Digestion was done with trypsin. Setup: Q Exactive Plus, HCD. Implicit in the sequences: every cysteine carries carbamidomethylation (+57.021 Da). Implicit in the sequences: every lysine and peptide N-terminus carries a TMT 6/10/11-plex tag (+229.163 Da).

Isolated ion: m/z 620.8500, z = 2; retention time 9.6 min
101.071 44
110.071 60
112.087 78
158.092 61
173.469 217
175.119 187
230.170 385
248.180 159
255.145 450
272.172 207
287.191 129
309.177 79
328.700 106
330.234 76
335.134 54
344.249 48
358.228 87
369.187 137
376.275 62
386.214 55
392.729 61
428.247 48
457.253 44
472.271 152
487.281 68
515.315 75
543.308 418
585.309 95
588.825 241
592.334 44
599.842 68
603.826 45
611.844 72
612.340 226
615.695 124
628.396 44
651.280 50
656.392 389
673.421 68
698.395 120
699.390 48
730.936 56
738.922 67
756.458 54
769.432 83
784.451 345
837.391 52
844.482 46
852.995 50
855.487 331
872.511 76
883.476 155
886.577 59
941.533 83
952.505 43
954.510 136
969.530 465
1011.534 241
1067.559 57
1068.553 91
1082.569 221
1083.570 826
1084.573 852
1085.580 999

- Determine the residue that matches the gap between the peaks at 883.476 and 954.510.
  Gap 71.034: alanine (A), residue mass 71.037.

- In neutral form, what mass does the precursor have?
  Result 1239.685 Da; calc: (m/z − 1.00728) × 2.

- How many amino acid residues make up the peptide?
  It contains 10 residues.

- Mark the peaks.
  175.119 is y(1)+ +R, 272.172 is y(2)+ +P, 386.214 is y(3)+ +N, 457.253 is y(4)+ +A, 585.309 is y(5)+ +Q, 698.395 is y(6)+ +L, 769.432 is y(7)+ +A, 883.476 is y(8)+ +N, 954.510 is y(9)+ +A, 287.191 is b(1)+ +G, 358.228 is b(2)+ +A, 472.271 is b(3)+ +N, 543.308 is b(4)+ +A, 656.392 is b(5)+ +L, 784.451 is b(6)+ +Q, 855.487 is b(7)+ +A, 969.530 is b(8)+ +N, 158.092 is y(1)-NH3+, 255.145 is y(2)-NH3+, 369.187 is y(3)-NH3+, 952.505 is b(8)-NH3+, 330.234 is a(2)+, 515.315 is a(4)+, 628.396 is a(5)+, 756.458 is a(6)+, 941.533 is a(8)+, 611.844 is p-H2O++, 612.340 is p-NH3++, 101.071 is imm Q, 112.087 is imm R-NH3, 230.170 is tag ion

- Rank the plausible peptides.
  #1 GANALQANPR, probability 0.99

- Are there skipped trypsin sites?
  It has none.

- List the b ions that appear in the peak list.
  b1, b2, b3, b4, b5, b6, b7 and b8.

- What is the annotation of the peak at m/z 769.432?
  Ion y(7)+ is the peak at m/z 769.432: the last 7 residues (ALQANPR), charge 1+.